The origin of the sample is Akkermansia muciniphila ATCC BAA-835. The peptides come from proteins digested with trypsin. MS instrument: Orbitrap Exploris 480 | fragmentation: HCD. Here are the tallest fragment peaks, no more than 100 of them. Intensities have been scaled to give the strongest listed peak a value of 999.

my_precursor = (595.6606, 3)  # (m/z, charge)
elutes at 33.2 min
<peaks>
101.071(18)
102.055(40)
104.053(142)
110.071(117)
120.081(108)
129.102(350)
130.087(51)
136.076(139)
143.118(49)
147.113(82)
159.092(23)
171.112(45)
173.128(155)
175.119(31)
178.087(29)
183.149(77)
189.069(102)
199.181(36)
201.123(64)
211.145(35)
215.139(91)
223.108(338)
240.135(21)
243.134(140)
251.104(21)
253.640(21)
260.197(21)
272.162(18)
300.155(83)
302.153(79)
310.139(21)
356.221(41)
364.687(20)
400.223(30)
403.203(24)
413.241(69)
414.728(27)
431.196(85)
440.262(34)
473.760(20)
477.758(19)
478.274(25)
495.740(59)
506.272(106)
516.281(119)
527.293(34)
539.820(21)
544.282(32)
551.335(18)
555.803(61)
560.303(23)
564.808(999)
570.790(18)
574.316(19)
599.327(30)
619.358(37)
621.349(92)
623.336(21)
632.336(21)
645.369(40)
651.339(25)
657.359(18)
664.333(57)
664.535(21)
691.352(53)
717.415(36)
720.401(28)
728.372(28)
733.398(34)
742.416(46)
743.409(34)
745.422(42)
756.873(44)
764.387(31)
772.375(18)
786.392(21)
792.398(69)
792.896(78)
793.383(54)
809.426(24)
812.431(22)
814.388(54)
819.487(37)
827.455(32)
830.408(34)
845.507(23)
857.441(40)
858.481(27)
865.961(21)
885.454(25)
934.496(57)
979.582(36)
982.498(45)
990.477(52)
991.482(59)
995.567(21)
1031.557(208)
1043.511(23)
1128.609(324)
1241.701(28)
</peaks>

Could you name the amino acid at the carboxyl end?
K, that is, lysine.

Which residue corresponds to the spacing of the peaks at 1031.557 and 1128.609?
The step is 97.052; proline (P) has residue mass 97.053 and matches it.

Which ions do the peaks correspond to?
y(1) (147.113), y(2) (260.197), y(4) (478.274), y(6) (720.401), y(7) (819.487), y(8) (934.496), y(9) (1031.557), y(9)^2+ (516.281), y(10) (1128.609), y(10)^2+ (564.808), y(11) (1241.701), y(11)^2+ (621.349), y(13)^2+ (742.416), y(15)^2+ (827.455), b(2) (189.069), b(3) (302.153), b(4) (431.196), b(5) (544.282), b(6) (657.359), y(1)-H2O (129.102), y(1)-NH3 (130.087), y(10)-H2O^2+ (555.803), a(4) (403.203), int. GI-CO (143.118), int. GI (171.112), int. LP-CO (183.149), int. LP (211.145), int. IE-CO (215.139), int. IE (243.134), int. GIE (300.155), int. PPD (310.139), int. GIEI (413.241), E immonium (102.055), M immonium (104.053)

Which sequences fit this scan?
MGIEILPPDVNKSMLK (prob. 0.99)

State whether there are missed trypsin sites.
Missed sites: 1, after K12.

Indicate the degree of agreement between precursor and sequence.
Calc. m/z 595.6598, error +1.3 ppm.

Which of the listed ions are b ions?
b2, b3, b4, b5 and b6.

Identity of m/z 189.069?
For m/z 189.069, the assignment is b(2): the first 2 residues (MG), charge 1+.